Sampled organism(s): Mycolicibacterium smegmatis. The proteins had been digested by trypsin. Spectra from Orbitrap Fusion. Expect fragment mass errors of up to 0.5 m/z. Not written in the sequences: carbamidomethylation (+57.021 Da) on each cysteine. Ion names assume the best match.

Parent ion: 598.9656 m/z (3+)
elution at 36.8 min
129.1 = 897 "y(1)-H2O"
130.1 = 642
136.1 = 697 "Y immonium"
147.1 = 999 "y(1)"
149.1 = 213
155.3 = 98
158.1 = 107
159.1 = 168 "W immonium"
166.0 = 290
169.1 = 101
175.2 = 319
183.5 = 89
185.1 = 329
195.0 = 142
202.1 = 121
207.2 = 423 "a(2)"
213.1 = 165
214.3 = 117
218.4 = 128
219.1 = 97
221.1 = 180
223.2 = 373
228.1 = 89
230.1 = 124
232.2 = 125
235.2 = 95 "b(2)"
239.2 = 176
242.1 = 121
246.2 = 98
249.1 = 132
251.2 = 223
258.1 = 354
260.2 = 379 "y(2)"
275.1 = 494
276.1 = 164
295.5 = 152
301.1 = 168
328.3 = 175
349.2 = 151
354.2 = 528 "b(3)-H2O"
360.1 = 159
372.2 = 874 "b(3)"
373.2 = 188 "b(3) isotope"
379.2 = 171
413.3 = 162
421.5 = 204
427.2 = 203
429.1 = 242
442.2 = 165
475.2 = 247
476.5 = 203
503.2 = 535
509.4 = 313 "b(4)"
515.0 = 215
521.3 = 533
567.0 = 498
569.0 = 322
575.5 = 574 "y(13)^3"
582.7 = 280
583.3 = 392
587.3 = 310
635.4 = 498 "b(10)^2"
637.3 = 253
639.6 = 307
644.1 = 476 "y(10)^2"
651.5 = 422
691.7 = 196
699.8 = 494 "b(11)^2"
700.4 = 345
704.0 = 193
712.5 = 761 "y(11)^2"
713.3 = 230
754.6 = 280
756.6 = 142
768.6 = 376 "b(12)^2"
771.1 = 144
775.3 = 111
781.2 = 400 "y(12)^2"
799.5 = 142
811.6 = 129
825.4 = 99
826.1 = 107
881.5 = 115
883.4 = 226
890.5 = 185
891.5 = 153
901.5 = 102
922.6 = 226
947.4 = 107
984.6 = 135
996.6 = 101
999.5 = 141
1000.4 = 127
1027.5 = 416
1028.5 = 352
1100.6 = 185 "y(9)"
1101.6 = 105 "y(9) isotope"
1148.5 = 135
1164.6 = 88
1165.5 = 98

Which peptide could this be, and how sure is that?
AYHHWGDRFVEHLK - 0.99

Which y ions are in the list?
y1, y2, y9, y10, y11, y12 and y13.

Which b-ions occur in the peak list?
b2, b3, b4, b10, b11 and b12.

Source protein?
asparagine synthase (glutamine-hydrolyzing) (MSMEI_2532, I7FBU9), residues 107 to 120.

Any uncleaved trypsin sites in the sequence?
1; cleavage was missed after R8.